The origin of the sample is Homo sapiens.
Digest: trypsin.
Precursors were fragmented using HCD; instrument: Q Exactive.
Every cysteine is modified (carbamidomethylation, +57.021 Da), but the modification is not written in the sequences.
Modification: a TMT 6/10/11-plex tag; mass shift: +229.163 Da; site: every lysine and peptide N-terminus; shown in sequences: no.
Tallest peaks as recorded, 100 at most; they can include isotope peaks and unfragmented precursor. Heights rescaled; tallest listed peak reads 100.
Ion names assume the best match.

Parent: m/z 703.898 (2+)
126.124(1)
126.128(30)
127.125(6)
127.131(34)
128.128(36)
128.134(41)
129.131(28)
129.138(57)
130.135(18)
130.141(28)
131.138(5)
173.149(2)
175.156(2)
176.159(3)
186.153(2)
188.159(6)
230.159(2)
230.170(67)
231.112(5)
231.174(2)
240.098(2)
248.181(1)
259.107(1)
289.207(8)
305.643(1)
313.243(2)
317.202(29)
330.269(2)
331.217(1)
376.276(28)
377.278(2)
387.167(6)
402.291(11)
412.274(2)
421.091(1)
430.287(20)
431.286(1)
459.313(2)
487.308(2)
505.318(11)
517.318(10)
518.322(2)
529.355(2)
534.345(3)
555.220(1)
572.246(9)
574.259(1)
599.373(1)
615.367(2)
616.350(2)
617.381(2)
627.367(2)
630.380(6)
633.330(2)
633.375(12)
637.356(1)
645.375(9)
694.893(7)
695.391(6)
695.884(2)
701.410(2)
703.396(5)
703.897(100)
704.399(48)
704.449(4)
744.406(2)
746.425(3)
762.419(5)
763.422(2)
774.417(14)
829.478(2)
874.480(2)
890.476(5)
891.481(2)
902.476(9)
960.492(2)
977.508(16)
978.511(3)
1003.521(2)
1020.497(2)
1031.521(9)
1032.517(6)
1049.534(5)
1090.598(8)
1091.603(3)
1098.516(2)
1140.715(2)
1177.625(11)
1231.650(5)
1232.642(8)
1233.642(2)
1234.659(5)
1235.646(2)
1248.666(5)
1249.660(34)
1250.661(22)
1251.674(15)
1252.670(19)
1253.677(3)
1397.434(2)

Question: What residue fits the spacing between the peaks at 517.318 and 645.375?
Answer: Difference 128.057, in line with glutamine (Q) (residue mass 128.059).

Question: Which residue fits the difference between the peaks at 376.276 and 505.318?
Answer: The difference is 129.042, which corresponds to glutamate (E), residue mass 129.043.

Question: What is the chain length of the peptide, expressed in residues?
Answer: Number of residues: 8.

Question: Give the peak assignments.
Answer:
mz,ion
126.12,tag reporter
126.13,tag reporter
127.13,tag reporter
127.13,tag reporter
128.13,tag reporter
128.13,tag reporter
129.13,tag reporter
129.14,tag reporter
130.14,tag reporter
130.14,tag reporter
131.14,tag reporter
230.17,intact tag
231.17,intact tag iso1
289.21,a1
317.20,b1
376.28,y1
377.28,y1 iso1
402.29,a2
412.27,b2-18
430.29,b2
431.29,b2 iso1
487.31,y2-18
505.32,y2
517.32,b3
518.32,b3 iso1
615.37,y3-18
616.35,y3-17
617.38,a4
627.37,b4-18
633.38,y3
645.38,b4
694.89,precursor-18^2
695.39,precursor-18^2 iso1
703.90,precursor^2
704.40,precursor^2 iso1
744.41,y4-18
746.43,a5
762.42,y4
763.42,y4 iso1
774.42,b5
874.48,a6
890.48,y5
891.48,y5 iso1
902.48,b6
977.51,y6
978.51,y6 iso1
1003.52,a7
1031.52,b7
1032.52,b7 iso1
1090.60,y7
1091.60,y7 iso1

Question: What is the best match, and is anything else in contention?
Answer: SISQEQEK (prob. 0.99)